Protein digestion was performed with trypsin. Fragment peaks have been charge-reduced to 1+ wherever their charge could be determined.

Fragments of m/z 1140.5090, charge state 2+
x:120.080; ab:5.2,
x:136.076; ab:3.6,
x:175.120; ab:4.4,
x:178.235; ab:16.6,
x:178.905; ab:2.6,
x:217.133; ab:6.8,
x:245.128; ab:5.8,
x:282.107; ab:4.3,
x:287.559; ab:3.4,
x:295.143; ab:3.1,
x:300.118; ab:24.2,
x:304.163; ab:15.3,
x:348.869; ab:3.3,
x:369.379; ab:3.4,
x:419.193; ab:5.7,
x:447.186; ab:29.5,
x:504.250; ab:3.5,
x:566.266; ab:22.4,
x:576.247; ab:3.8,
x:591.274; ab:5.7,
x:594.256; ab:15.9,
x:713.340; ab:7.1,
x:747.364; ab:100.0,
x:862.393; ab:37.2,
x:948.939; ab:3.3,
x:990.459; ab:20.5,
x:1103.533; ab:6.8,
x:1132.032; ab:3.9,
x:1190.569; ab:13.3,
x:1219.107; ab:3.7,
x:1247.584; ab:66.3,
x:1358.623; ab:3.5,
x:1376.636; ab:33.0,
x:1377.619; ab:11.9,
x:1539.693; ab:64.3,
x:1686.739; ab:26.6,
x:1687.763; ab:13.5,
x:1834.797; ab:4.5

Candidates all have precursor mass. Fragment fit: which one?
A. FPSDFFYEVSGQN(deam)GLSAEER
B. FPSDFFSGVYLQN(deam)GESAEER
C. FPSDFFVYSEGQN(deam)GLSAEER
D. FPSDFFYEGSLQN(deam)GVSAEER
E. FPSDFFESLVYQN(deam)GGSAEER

D

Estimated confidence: almost certain
Peak identities:
747.364  y7
1247.584  y12
1539.693  y14
862.393  y8
1376.636  y13
447.186  b4
1686.739  y15
300.118  internal PSD
566.266  a5
990.459  y9
594.256  b5
304.163  y2
1190.569  y11
217.133  a2
1103.533  y10
245.128  b2
419.193  a4
591.274  y5
120.080  imm F
175.120  y1
282.107  internal PSD-H2O
576.247  b5-H2O
136.076  imm Y
1358.623  y13-H2O
504.250  y4
295.143  internal FF